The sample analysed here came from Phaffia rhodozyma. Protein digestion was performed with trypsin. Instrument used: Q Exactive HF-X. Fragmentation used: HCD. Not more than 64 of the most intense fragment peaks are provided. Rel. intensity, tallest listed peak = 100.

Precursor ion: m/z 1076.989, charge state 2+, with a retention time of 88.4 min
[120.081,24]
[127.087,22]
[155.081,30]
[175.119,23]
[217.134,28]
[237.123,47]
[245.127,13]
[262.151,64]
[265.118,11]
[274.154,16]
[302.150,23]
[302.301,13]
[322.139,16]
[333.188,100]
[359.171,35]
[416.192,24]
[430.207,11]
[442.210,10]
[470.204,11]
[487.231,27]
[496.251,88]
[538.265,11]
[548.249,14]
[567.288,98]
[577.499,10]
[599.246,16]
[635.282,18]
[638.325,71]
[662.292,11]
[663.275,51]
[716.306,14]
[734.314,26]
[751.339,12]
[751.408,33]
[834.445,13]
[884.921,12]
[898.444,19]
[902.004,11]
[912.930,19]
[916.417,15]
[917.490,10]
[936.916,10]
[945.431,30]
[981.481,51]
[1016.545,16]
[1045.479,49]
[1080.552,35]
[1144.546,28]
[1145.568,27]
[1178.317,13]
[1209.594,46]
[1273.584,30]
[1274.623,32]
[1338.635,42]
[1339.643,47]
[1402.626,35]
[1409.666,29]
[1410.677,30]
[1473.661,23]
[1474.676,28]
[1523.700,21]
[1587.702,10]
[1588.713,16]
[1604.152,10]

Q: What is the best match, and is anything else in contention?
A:
1) TYGPFNAEEVM[+15.9949]M[+15.9949]LAAYASR | near certain, 99%

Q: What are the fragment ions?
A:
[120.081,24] imm. F
[127.087,22] int(GP-CO)
[155.081,30] int(GP)
[175.119,23] y1
[217.134,28] ?
[237.123,47] a2
[245.127,13] y2-NH3
[262.151,64] y2
[265.118,11] b2
[274.154,16] ?
[302.150,23] int(GPF)
[302.301,13] ?
[322.139,16] b3
[333.188,100] y3
[359.171,35] int(PFN)
[416.192,24] int(GPFN)
[430.207,11] int(PFNA)
[442.210,10] ?
[470.204,11] ?
[487.231,27] ?
[496.251,88] y4
[538.265,11] ?
[548.249,14] b5-H2O
[567.288,98] y5
[577.499,10] ?
[599.246,16] ?
[635.282,18] ?
[638.325,71] y6
[662.292,11] b6-H2O
[663.275,51] b6-NH3
[716.306,14] ?
[734.314,26] b7-NH3
[751.339,12] b7
[751.408,33] y7
[834.445,13] y8-CH4SO
[884.921,12] ?
[898.444,19] y8
[902.004,11] ?
[912.930,19] ?
[916.417,15] y16++
[917.490,10] ?
[936.916,10] ?
[945.431,30] ?
[981.481,51] y9-CH4SO
[1016.545,16] ?
[1045.479,49] y9
[1080.552,35] y10-CH4SO
[1144.546,28] y10
[1145.568,27] ?
[1178.317,13] ?
[1209.594,46] y11-CH4SO
[1273.584,30] y11
[1274.623,32] ?
[1338.635,42] y12-CH4SO
[1339.643,47] y12-CH4SO 13C
[1402.626,35] y12
[1409.666,29] y13-CH4SO
[1410.677,30] y13-CH4SO 13C
[1473.661,23] y13
[1474.676,28] y13 13C
[1523.700,21] ?
[1587.702,10] y14
[1588.713,16] y14 13C
[1604.152,10] ?

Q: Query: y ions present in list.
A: y1, y2, y3, y4, y5, y6, y7, y8, y9, y10, y11, y12, y13, y14 and y16.

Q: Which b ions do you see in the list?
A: b2, b3 and b7.

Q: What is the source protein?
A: Plasma membrane ATPase (A0A0F7SPR8), residues 395 to 413 (other genes whose proteins hold it: 1).

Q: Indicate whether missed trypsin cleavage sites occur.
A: None.